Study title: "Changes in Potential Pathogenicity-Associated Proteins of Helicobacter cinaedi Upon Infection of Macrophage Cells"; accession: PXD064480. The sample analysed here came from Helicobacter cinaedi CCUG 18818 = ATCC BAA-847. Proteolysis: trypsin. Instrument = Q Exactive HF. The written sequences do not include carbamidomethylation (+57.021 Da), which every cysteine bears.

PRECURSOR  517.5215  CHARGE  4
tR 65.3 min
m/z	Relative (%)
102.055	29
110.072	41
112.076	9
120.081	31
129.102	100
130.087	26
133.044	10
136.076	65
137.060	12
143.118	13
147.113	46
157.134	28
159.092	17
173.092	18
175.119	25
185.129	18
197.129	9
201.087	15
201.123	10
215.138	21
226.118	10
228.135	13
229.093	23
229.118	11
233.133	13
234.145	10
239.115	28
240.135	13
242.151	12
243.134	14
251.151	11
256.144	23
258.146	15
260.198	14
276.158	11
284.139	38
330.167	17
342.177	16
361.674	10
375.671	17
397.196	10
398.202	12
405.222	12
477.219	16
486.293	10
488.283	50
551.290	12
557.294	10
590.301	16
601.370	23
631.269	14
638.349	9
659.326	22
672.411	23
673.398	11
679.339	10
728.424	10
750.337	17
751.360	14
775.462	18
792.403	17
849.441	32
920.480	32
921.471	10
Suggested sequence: AEKLDTSKEYTEAINNIK
Estimated confidence: 90%
Elemental formula: C89H147N23O33 | Calculated mass: 2066.0532 Da | Matched intensity: 35% | Bond coverage: 7 of 17 | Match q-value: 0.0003
Peak identities:
ion	m/z
imm E	102.055
y1-18	129.102
y1-17	130.087
imm Y	136.076
y1	147.113
a2	173.092
b2	201.087
y2	260.198
internal-LDT	330.167
internal-INN	342.177
y4	488.283
b5	557.294
y5	601.370
y6	672.411